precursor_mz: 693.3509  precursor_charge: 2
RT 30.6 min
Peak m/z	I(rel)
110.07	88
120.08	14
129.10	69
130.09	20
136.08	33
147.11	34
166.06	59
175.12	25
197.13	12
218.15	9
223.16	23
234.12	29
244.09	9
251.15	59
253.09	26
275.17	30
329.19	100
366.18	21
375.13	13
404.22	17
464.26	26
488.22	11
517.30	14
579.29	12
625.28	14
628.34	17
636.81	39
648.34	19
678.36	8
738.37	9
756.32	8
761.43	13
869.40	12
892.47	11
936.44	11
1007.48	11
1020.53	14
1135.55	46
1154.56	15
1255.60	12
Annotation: 147.11 [y1] | 218.15 [y2] | 275.17 [y3] | 404.22 [y4] | 517.30 [y5] | 648.34 [y6] | 761.43 [y7] | 892.47 [y8] | 1020.53 [y9] | 1135.55 [y10] | 636.81 [y11++] | 251.15 [b2] | 366.18 [b3] | 625.28 [b5] | 738.37 [b6] | 869.40 [b7] | 129.10 [y1-H2O] | 130.09 [y1-NH3] | 223.16 [a2] | 244.09 [int(DQ)] | 253.09 [int(HD)] | 375.13 [int(DQM)] | 488.22 [int(DQMI)] | 110.07 [Imm-H]
Candidates, best first:
#1 IHDQMIMLEGAK	very high, 99%
PTMs: none; Chemical formula: C59H100N16O18S2; Theoretical neutral mass: 1384.6843 Da; Precursor mass error: +2.1 ppm; Matched intensity: 61%; Bond coverage: 11 of 11; Precursor neutral mass: 1384.687 Da; Residues whose order the peaks leave open: none

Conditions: enzyme=trypsin. Fragmentation was carried out by HCD.